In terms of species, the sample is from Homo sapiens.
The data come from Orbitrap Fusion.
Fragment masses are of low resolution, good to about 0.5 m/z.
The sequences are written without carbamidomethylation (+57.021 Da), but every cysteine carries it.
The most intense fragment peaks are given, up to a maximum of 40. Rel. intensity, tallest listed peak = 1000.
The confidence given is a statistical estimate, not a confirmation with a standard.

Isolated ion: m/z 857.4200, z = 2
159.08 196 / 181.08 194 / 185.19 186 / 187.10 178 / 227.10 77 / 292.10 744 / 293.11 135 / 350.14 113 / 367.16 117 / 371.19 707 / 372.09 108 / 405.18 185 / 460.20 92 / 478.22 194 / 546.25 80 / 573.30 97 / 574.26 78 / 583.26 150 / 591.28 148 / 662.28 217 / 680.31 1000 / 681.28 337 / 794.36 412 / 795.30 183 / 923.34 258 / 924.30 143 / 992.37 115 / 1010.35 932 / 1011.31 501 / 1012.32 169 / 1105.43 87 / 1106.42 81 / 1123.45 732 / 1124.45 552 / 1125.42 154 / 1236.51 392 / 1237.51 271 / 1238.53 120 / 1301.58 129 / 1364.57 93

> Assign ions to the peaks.
159.08 a2
185.19 y1
187.10 b2
350.14 b3
371.19 y3
372.09 y3 13C
460.20 b4-H2O
478.22 b4
573.30 b5-H2O
583.26 y5
591.28 b5
662.28 y6-H2O
680.31 y6
681.28 y6 13C
794.36 y7
795.30 y7 13C
923.34 y8
924.30 y8 13C
992.37 y9-H2O
1010.35 y9
1011.31 y9 13C
1105.43 y10-H2O
1123.45 y10
1124.45 y10 13C
1236.51 y11
1237.51 y11 13C
1364.57 y12

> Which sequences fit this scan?
1. SVYQLLSENPPDGER[+10.0083], probability 99%

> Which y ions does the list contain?
y1, y3, y5, y6, y7, y8, y9, y10, y11 and y12.